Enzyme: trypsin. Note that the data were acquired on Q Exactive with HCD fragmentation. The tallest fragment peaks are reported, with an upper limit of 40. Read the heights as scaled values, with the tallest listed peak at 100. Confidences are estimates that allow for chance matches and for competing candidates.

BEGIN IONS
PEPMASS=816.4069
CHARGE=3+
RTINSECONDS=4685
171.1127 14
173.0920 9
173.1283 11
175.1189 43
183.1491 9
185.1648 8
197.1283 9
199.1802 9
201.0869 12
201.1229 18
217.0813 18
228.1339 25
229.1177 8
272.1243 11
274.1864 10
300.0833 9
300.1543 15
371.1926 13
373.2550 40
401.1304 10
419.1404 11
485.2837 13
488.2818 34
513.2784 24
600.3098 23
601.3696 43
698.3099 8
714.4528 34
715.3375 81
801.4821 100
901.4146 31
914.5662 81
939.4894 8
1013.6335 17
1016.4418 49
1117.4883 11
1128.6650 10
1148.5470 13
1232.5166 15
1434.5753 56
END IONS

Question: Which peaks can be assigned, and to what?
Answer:
mz,ion
173.13,int(LS-CO)
175.12,y1+
201.12,int(LS)
217.08,int(DT)
228.13,int(NL)
229.12,int(LD)
274.19,y2+
373.26,y3+
419.14,int(DTDS)
485.28,a4+
488.28,y4+
513.28,b4+
600.31,b5+
601.37,y5+
698.31,b6-NH3+
714.45,y6+
715.34,b6+
801.48,y7+
901.41,b7+
914.57,y8+
1013.63,y9+
1016.44,b8+
1117.49,b9+
1128.67,y10+
1232.52,b10+
1434.58,b12+

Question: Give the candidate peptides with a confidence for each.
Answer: RENLSDWDTDSDVLSLLDVVR [confident, 99%]

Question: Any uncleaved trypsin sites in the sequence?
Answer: The count is 1, after R1.